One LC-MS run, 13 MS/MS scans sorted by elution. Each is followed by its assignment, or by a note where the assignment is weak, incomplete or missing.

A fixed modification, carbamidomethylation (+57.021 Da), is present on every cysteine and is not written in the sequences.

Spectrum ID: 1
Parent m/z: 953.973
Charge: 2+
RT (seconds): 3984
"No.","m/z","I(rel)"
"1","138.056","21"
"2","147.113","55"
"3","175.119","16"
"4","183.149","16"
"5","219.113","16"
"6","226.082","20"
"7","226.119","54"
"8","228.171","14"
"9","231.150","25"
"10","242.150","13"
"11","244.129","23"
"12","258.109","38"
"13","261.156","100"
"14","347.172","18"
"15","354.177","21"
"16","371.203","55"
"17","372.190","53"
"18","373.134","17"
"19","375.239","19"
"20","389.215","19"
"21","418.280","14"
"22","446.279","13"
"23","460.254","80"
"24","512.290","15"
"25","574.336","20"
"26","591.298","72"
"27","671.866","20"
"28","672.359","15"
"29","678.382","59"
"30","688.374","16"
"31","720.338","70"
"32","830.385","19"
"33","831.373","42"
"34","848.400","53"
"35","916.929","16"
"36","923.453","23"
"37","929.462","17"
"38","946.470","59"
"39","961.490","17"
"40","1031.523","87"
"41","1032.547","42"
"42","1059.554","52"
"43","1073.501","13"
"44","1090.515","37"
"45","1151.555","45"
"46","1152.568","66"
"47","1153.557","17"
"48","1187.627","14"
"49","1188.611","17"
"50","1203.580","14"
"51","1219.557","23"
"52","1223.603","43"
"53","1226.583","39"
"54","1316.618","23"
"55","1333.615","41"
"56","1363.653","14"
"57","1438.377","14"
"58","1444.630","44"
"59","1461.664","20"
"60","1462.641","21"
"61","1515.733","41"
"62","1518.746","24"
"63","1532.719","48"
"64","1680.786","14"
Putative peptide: KVFAQNEEIQEMAQNK, confident
Interpreted peaks: 261.156 is y2 | 460.254 is y4 | 591.298 is y5 | 720.338 is y6 | 946.470 is b8 | 371.203 is y3-H2O | 147.113 is y1 | 848.400 is y7 | 372.190 is y3-NH3 | 1059.554 is b9 | 1532.719 is y13 | 1444.630 is y12-NH3 | 831.373 is y7-NH3 | 1333.615 is y11 | 258.109 is int QE | 1090.515 is y9 | 1518.746 is b13 | 244.129 is y2-NH3 | 1219.557 is y10 | 574.336 is b5 | 1461.664 is y12 | 375.239 is b3 | 830.385 is y7-H2O | 389.215 is y3 | 347.172 is int FAQ | 373.134 is int NEE | 961.490 is y8 | 688.374 is b6 | 219.113 is int FA | 228.171 is b2 | 1187.627 is b10 | 1073.501 is y9-NH3 | 242.150 is int IQ | 446.279 is b4

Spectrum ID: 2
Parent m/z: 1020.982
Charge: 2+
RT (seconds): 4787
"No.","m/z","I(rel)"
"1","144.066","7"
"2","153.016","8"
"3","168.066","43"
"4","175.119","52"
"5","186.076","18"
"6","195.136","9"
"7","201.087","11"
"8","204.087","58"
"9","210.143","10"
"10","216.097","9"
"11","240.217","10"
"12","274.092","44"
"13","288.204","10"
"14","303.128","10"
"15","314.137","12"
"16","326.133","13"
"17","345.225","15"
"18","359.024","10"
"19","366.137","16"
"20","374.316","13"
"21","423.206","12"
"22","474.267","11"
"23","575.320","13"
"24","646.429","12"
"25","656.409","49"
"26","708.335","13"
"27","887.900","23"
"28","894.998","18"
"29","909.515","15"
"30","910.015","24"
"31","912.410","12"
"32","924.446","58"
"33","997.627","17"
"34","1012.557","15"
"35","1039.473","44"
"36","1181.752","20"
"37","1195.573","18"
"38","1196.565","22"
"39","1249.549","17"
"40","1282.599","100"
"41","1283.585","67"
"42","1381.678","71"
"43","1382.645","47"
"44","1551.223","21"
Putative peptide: AETN[+0.9840]SRVSGVDGYETEGIR, leaning or AETNSRVSGVDGYETEGIR as its M+1 isotope, doubtful
The 1 Da shift has two readings: isotope or deamidation.
Interpreted peaks under the best match: 1282.599 is y12 | 1381.678 is y13 | 924.446 is y8 | 175.119 is y1 | 1039.473 is y9 | 1195.573 is y11 | 345.225 is y3 | 575.320 is y5 | 912.410 is y17-NH3(2+) | 201.087 is b2 | 474.267 is y4 | 288.204 is y2

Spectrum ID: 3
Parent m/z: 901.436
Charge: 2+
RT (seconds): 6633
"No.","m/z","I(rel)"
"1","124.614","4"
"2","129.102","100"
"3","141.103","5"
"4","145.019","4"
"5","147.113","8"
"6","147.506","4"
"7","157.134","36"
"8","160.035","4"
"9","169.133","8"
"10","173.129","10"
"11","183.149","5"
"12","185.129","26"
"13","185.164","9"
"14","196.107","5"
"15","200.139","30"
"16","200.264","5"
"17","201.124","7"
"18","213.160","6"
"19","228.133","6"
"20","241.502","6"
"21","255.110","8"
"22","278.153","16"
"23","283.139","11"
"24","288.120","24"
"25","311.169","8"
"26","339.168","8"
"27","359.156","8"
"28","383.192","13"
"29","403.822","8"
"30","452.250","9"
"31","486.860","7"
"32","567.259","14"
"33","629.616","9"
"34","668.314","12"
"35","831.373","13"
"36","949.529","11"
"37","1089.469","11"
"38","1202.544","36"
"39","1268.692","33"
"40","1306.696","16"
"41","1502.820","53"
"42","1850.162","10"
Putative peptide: AISEAKLEEYTGTMMK, fairly confident
Interpreted peaks: 129.102 is y1-H2O | 1202.544 is y10 | 157.134 is a2 | 185.129 is b2 | 288.120 is int SEA | 278.153 is y2 | 567.259 is y5 | 831.373 is y7 | 383.192 is b4-H2O | 668.314 is y6 | 1089.469 is y9 | 147.113 is y1

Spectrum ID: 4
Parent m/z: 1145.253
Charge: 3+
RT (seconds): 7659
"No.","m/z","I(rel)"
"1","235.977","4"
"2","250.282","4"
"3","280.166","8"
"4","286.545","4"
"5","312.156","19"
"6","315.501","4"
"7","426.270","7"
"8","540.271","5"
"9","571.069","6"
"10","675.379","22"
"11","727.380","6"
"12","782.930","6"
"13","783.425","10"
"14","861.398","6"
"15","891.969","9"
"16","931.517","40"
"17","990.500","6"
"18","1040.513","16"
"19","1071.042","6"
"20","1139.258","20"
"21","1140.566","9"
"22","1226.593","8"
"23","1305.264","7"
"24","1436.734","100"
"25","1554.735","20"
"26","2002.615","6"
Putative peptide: QSPVDIDTHTAKYDPSLKPLSVSYDQATSLR as its M+1 isotope, tentative
Interpreted peaks: 1436.734 is y13 | 931.517 is y17(2+) | 675.379 is y6 | 1554.735 is b14-NH3 | 1139.258 is precursor-NH3(3+) | 312.156 is int PVD | 1040.513 is y9 | 1226.593 is y11 | 782.930 is y14(2+) | 990.500 is b18-NH3(2+) | 540.271 is int PVDID

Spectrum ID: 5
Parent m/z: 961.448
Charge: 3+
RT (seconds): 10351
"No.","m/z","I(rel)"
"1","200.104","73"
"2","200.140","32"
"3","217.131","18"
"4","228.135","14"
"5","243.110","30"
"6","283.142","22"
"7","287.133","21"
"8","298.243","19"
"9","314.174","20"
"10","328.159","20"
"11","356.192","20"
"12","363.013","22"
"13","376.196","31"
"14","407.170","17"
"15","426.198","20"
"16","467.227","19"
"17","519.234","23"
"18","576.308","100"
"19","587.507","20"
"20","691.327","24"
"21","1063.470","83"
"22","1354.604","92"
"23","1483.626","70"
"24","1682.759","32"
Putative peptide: AQQNLSWEEIAKEYQNEEDSLGGSR as its M+1 isotope, fairly confident
Interpreted peaks: 576.308 is y6 | 1354.604 is y12 | 1063.470 is y10 | 200.104 is b2 | 1483.626 is y13 | 200.140 is int AK | 1682.759 is y15 | 376.196 is y4 | 243.110 is int QN | 691.327 is y7 | 328.159 is b3 | 356.192 is int QNL | 228.135 is int NL

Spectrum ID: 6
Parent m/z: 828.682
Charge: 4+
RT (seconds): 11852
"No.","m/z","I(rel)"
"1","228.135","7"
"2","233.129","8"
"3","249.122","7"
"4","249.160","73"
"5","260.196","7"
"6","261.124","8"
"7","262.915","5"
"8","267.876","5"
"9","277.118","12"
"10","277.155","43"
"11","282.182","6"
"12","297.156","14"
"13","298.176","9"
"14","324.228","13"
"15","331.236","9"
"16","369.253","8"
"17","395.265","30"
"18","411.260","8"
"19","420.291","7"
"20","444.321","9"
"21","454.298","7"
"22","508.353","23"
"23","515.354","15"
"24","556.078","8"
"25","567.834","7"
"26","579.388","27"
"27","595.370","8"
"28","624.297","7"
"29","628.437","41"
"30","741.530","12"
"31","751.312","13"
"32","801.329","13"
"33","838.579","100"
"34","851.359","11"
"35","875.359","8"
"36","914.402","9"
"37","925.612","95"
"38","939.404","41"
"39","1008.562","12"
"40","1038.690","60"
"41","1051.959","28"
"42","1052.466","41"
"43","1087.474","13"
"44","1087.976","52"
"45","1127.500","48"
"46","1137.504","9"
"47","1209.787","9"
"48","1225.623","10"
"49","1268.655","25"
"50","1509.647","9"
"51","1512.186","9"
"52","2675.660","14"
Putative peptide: LYAESYERDPSGHDQEPQAVLSPLIAIALK as its M+1 isotope, fairly confident
Interpreted peaks: 838.579 is y8 | 925.612 is y9 | 249.160 is a2 | 1038.690 is y10 | 1087.976 is b19(2+) 13C | 1127.500 is b9 | 277.155 is b2 | 1052.466 is b18(2+) 13C | 628.437 is y6 | 939.404 is b16(2+) | 395.265 is int PLIA | 1051.959 is b18(2+) | 579.388 is int PLIAIA | 508.353 is int PLIAI | 515.354 is y5 | 297.156 is int PQA | 1087.474 is b19(2+) | 324.228 is int PLI | 741.530 is y7 | 444.321 is y4 | 331.236 is y3 | 298.176 is int LSP | 369.253 is int IAIA | 411.260 is int LSPL | 454.298 is y9-H2O(2+) | 260.196 is y2

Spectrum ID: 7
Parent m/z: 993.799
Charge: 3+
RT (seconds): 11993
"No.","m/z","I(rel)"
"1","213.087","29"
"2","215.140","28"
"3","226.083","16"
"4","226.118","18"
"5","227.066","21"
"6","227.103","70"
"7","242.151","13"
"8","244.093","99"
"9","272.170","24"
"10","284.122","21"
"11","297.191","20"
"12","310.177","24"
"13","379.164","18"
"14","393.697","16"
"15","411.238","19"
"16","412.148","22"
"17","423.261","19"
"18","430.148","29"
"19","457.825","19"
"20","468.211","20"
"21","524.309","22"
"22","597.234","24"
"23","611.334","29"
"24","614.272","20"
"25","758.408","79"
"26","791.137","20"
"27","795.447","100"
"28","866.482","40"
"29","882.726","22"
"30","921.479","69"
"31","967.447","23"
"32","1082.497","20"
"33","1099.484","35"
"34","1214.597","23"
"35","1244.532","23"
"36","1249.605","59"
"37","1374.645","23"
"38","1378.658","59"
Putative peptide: QDADGQMKELQDQLEAEQYFSTLYK as its M+1 isotope, fairly confident
Interpreted peaks: 244.093 is b2 | 758.408 is y6 | 921.479 is y7 | 1378.658 is y11 | 1249.605 is y10 | 1099.484 is b10-NH3 | 611.334 is y5 | 215.140 is int TL | 597.234 is b6-H2O | 310.177 is y2 | 412.148 is b4-H2O | 524.309 is y4 | 227.066 is b2-NH3 | 614.272 is b11-NH3(2+) | 423.261 is y3 | 226.083 is b2-H2O | 242.151 is int LQ

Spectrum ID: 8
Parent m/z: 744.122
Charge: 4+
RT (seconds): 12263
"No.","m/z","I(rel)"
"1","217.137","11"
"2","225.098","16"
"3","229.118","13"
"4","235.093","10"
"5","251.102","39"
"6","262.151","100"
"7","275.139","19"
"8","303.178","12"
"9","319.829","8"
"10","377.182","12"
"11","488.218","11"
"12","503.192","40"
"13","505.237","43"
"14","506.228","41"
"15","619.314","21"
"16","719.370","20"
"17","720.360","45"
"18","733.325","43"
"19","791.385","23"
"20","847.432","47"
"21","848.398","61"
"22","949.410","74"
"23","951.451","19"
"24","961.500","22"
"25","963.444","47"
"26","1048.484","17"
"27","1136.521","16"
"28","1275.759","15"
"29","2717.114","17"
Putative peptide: DYSHYYTTIQDLRDKILGATIEN[+0.9840]SR, fairly confident
Interpreted peaks: 262.151 is y2 | 848.398 is y8 | 720.360 is y6 | 506.228 is y4 | 503.192 is b4 | 251.102 is a2 | 791.385 is y7 | 961.500 is y9 | 619.314 is y5 | 225.098 is int SH | 229.118 is int DL | 377.182 is y3 | 488.218 is y4-H2O

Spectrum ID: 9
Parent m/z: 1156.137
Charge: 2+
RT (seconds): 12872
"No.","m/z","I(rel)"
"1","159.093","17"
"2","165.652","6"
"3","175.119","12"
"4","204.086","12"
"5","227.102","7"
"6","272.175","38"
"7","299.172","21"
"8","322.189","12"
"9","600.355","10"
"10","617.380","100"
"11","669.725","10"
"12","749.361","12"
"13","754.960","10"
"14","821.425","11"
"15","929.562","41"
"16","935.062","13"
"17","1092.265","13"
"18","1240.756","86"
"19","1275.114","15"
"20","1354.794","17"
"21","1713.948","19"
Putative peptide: WIQGLQETNPTLAQIPVVFR as its M+1 isotope, fairly confident
Interpreted peaks: 617.380 is y5 | 1240.756 is y11 | 929.562 is y8 | 272.175 is a2 | 299.172 is int IQG | 1354.794 is y12 | 159.093 is immonium W | 322.189 is y2 | 175.119 is y1 | 600.355 is y5-NH3

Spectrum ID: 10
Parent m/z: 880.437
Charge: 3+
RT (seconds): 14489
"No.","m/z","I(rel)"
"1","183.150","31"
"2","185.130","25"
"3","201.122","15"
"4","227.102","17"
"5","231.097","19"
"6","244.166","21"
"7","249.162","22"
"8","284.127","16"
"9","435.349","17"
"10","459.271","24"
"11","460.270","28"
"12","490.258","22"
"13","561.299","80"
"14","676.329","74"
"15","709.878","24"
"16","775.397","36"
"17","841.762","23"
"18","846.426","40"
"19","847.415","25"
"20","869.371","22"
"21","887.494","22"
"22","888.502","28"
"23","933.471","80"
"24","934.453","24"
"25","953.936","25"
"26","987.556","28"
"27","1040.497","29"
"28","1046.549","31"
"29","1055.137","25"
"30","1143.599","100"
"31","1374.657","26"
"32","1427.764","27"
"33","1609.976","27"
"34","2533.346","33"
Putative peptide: AVYQDADIYLLDDPLSAVDAEVSR as its M+1 isotope, fairly confident
Interpreted peaks: 1143.599 is y11 | 933.471 is y9 | 561.299 is y5 | 676.329 is y6 | 846.426 is y8 | 775.397 is y7 | 1046.549 is y10 | 490.258 is y4 | 201.122 is int LS

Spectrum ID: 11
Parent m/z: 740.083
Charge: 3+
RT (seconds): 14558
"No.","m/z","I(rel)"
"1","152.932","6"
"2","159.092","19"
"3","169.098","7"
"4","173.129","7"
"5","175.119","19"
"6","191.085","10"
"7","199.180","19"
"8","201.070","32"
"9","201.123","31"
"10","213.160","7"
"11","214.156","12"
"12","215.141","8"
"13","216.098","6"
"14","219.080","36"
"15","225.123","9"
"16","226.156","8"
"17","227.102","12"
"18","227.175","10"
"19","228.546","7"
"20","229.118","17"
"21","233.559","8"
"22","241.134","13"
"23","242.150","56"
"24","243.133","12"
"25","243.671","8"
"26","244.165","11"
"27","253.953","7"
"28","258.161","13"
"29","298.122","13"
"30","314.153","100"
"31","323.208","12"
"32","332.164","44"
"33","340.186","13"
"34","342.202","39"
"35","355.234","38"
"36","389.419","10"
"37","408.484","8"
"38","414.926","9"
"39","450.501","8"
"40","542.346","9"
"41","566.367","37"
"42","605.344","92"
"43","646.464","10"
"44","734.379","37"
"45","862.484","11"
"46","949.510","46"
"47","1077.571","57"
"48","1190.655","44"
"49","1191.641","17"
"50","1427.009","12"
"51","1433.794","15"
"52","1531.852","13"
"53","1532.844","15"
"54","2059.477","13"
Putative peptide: MSLLQLVEILQSKEPAYVR as its M+1 isotope, fairly confident
Interpreted peaks: 314.153 is b3-H2O | 605.344 is y5 | 1077.571 is y9 | 242.150 is int LQ | 949.510 is y8 | 332.164 is b3 | 1190.655 is y10 | 342.202 is int LVE | 355.234 is int LLQ | 734.379 is y6 | 219.080 is b2 | 201.070 is b2-H2O | 201.123 is int SL | 199.180 is int LL-CO | 175.119 is y1 | 229.118 is int VE | 1532.844 is y13 13C | 1531.852 is y13 | 243.133 is int EI | 214.156 is int LQ-CO | 227.102 is int EP | 862.484 is y7 | 191.085 is a2 | 227.175 is int LL | 225.123 is int EI-H2O | 215.141 is int EI-CO | 173.129 is int SL-CO | 213.160 is int LV | 169.098 is int PA | 216.098 is int QS

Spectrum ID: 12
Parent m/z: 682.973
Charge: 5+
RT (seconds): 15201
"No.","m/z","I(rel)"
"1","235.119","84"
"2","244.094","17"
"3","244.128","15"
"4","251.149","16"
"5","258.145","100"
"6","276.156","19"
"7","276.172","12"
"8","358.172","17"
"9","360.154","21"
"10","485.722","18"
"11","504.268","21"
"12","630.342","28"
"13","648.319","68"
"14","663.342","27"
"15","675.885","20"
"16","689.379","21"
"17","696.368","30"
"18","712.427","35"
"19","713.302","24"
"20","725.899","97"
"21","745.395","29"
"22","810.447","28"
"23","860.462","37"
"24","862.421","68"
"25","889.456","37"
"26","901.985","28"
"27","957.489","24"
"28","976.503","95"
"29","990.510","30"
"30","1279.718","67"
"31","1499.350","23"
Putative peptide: KDSLSVNEFKELVTQQLPHLLKDVGSLDEK as its M+1 isotope, fairly confident
Interpreted peaks: 258.145 is y2-H2O | 725.899 is y13(2+) | 235.119 is int PH | 648.319 is y6 | 862.421 is y8 | 990.510 is y9 | 745.395 is b13(2+) | 901.985 is y16-NH3(2+) | 630.342 is b6 | 504.268 is y4 | 276.156 is y2 | 358.172 is int TQQ | 244.094 is int NE | 251.149 is int HL | 244.128 is b2 | 276.172 is int FK

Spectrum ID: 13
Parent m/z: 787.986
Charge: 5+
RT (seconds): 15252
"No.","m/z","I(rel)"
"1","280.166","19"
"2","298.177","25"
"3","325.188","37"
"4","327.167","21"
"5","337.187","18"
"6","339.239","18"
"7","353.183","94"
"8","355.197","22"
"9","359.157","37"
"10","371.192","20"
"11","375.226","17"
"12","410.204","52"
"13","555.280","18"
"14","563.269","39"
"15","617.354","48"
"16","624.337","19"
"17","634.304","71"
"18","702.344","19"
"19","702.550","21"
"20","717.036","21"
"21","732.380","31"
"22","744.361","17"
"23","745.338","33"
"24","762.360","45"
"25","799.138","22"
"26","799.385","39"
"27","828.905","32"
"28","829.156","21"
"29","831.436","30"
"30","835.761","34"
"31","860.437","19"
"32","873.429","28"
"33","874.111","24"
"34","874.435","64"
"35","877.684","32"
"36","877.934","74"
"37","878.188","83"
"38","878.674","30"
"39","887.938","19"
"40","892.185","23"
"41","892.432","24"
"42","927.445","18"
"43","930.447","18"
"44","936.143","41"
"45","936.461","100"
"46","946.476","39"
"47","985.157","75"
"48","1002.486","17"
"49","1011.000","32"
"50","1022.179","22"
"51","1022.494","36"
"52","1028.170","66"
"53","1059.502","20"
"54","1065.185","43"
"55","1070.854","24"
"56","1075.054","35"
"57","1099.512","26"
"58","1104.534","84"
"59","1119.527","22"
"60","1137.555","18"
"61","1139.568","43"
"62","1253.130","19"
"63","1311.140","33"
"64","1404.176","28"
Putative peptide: EQLGPVTQEFWDN[+0.9840]LEKETEGLRQEMSKDLEEVK, leaning or EQLGPVTQ[+0.9840]EFWDNLEKETEGLRQEMSKDLEEVK, doubtful or EQLGPVTQEFWDNLEKETEGLRQEMSKDLEEVK as its M+1 isotope, doubtful
Interpreted peaks under the best match: 936.461 is y23(3+) | 353.183 is b3-H2O | 874.435 is y22(3+) | 410.204 is b4-H2O | 617.354 is y5 | 1139.568 is y19(2+) | 946.476 is y16(2+) | 359.157 is int TQE | 1075.054 is y18(2+) | 1311.140 is y22(2+) | 1011.000 is y17(2+) | 732.380 is y6 | 831.436 is y14(2+) | 1404.176 is y23(2+) | 298.177 is int PVT | 355.197 is int GPVT | 717.036 is y18(3+) | 371.192 is b3 | 280.166 is int PVT-H2O | 702.344 is int PVTQEF | 624.337 is b6 | 555.280 is int PVTQE | 375.226 is y3 | 1002.486 is y17-NH3(2+)

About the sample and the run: The sample comes from Homo sapiens. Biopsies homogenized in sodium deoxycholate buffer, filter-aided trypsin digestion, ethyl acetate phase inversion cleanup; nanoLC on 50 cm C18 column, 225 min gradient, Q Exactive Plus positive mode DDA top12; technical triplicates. Recorded for this sample: material: colon mucosa biopsy; clinical group: rheumatoid arthritis, gastrointestinal healthy; method: label-free LC-MS/MS, Q Exactive Plus, positive DDA. The protease used was trypsin. The data were collected using HCD fragmentation.